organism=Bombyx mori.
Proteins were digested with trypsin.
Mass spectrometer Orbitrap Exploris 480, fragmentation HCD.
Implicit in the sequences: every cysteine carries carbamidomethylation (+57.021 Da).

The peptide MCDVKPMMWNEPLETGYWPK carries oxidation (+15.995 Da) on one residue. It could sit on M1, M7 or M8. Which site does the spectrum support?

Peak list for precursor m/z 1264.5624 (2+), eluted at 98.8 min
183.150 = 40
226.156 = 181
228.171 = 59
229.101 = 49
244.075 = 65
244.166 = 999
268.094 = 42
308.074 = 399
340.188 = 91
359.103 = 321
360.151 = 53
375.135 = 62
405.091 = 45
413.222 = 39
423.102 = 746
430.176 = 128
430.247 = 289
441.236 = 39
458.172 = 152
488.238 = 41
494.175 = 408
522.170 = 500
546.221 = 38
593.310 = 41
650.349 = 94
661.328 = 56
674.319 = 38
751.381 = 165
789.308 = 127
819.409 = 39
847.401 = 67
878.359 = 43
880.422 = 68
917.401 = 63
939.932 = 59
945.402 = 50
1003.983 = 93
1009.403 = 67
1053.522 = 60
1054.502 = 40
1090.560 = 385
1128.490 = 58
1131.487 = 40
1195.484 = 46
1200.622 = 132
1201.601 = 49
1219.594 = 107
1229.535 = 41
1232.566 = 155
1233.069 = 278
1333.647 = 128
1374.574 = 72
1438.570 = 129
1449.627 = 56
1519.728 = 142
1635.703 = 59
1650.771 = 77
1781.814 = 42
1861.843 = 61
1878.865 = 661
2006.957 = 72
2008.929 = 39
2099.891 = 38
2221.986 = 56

Result: site M1, M[+15.9949]CDVKPMMWNEPLETGYWPK. When tested against b3 at 423.102, b4 at 522.170 and y15 at 1878.865, the placement at M1 holds and the placement at M7 does not. For b3 at 423.102, b4 at 522.170 and y15 at 1878.865, M1 gives a match and placement on M8 gives none.

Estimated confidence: very high
Fragment matches: y2-H2O (226.156); internal VK (228.171); internal PM (229.101); b2-CH4SO (244.075); y2 (244.166); b2 (308.074); internal EPL (340.188); b3-CH4SO (359.103); internal CDV (375.135); b3-H2O (405.091); y3-NH3 (413.222); b3 (423.102); internal WNE (430.176); y3 (430.247); internal PLET (441.236); b4-CH4SO (458.172); internal KPMM (488.238); a4 (494.175); b4 (522.170); internal PMMW (546.221); y4 (593.310); y6 (751.381); internal PMMWNE (789.308); b7 (878.359); y7 (880.422); y15++ (939.932); b8-CH4SO (945.402); y16++ (1003.983); b8 (1009.403); y17++ (1053.522); y9 (1090.560); b9-CH4SO (1131.487); b9 (1195.484); y10-H2O (1201.601); y10 (1219.594); precursor-CH4SO++ (1232.566); precursor-CH4SO++ iso1 (1233.069); y11 (1333.647); b11-CH4SO (1374.574); b11 (1438.570); y12 (1519.728); y13 (1650.771); y14 (1781.814); y15-NH3 (1861.843); y15 (1878.865); y16 (2006.957)